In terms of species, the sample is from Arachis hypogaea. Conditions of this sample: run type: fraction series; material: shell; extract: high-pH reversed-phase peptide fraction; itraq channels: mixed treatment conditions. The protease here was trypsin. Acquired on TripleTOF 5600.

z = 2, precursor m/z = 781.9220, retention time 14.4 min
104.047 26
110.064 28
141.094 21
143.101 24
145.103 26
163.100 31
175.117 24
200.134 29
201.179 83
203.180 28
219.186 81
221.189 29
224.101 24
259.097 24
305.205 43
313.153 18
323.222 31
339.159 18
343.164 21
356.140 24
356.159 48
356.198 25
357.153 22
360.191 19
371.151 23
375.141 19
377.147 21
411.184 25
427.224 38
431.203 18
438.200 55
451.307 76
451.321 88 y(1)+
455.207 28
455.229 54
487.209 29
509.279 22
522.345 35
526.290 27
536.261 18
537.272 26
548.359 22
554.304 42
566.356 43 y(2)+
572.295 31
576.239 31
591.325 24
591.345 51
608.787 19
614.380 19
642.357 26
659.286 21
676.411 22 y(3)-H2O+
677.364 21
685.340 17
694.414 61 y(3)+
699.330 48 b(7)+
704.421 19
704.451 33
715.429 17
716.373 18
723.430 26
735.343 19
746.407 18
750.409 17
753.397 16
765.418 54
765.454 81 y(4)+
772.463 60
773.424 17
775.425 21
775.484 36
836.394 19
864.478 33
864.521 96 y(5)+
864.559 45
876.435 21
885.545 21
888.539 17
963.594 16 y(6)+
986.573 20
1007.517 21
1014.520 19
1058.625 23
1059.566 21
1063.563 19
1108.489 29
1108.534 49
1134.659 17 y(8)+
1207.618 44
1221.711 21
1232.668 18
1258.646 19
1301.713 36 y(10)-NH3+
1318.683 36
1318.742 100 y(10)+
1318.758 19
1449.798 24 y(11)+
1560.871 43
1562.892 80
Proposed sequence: [Acetyl]-AMPSGNVVAQDK[iTRAQ8plex] [firm, 99%]
Elemental formula: C59[13C]7H111N18[15N]O22S; Matched intensity: 20%; Cleavages seen: 9 of 11; Precursor neutral mass: 1561.829 Da; Order not fixed by the main ion series: P3-S4, G5-N6